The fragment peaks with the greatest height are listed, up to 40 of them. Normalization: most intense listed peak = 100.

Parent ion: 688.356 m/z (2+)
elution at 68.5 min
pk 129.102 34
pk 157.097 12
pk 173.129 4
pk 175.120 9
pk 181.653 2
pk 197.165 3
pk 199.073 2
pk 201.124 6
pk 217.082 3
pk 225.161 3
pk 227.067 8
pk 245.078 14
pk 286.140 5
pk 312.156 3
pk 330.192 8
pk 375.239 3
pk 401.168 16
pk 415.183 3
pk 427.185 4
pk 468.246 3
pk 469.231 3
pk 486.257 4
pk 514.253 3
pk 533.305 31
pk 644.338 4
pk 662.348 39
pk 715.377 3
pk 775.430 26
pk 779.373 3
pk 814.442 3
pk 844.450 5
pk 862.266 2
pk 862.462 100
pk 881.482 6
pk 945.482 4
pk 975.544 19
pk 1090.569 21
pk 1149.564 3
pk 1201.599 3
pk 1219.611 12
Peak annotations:
a2: 129.102
b2: 157.097
int IS-CO: 173.129
y1: 175.120
int IS: 201.124
int ED-CO: 217.082
int ED-H2O: 227.067
int ED: 245.078
b3: 286.140
y3: 375.239
b4: 401.168
a5: 486.257
b5: 514.253
y5: 533.305
y6-H2O: 644.338
y6: 662.348
y7: 775.430
y8-H2O: 844.450
y8: 862.462
y9: 975.544
y10: 1090.569
b12: 1201.599
y11: 1219.611
Ranking:
1. GVEDISIEGTTVR (0.99)
Modified residues: none
Calculated mass: 1374.6991 Da
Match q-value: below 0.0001
Precursor neutral mass: 1374.697 Da
Residues whose order the peaks leave open: G1-V2, G9-T10, T11-V12

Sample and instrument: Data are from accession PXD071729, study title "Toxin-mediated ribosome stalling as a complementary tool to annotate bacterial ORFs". In terms of species, the sample is from Mycobacterium tuberculosis H37Rv. The peptides result from digestion with trypsin. Measured on Orbitrap Eclipse.